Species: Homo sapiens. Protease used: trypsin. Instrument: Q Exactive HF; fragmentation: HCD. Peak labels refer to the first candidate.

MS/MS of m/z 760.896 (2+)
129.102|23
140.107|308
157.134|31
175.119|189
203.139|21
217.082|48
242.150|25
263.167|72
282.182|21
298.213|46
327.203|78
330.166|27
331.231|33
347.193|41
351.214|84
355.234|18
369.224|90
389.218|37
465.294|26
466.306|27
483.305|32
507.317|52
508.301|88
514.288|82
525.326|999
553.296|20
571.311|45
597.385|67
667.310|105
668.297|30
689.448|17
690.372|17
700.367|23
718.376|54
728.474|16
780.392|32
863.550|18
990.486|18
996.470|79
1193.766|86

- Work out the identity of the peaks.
  m/z 525.326: y4
m/z 175.119: y1
m/z 508.301: y4-NH3
m/z 351.214: PPR internal
m/z 514.288: b4
m/z 996.470: b8
m/z 718.376: b6
m/z 507.317: y4-H2O
m/z 217.082: b2
m/z 298.213: IK(prop) internal
m/z 571.311: b5
m/z 389.218: K(prop)GF internal
m/z 330.166: b3
m/z 242.150: K(prop)G internal
m/z 700.367: b6-H2O
m/z 553.296: b5-H2O
m/z 990.486: y8-NH3
m/z 355.234: IK(prop)G internal

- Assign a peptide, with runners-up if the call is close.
  SEIK(prop)GFYDPPRR - 90%

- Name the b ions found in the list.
  b2, b3, b4, b5, b6 and b8.